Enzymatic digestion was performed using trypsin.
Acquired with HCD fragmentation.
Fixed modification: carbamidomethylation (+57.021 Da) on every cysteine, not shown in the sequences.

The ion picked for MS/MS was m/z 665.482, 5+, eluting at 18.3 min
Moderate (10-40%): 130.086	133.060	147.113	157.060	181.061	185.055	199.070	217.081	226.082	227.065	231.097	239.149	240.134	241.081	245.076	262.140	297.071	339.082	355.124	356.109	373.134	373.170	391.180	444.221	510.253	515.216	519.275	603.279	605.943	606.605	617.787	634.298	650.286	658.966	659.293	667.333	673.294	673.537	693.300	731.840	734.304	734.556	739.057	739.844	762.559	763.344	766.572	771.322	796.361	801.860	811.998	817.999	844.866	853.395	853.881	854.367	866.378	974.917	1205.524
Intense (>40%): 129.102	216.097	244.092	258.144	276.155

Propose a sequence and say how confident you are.
NEEEDQKEDEEDQNEEKGEAGKEDKDEK
Estimated confidence: 99%

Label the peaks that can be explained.
y1-H2O = 129.102, y1-NH3 = 130.086, y1 = 147.113, a2 = 216.097, int. ED-CO = 217.081, b2-H2O = 226.082, b2-NH3 = 227.065, b2 = 244.092, int. ED = 245.076, y2-H2O = 258.144, y2 = 276.155, b3-H2O = 355.124, b3-NH3 = 356.109, b3 = 373.134, y3-H2O = 373.170, y3 = 391.180, y9²⁺ = 510.253, y4 = 519.275, y11²⁺ = 603.279, y5 = 634.298, y17³⁺ = 650.286, y12²⁺ = 667.333, y18³⁺ = 693.300, y13²⁺ = 731.840, y6 = 763.344, y14²⁺ = 796.361, y15²⁺ = 853.395, b22³⁺ = 854.367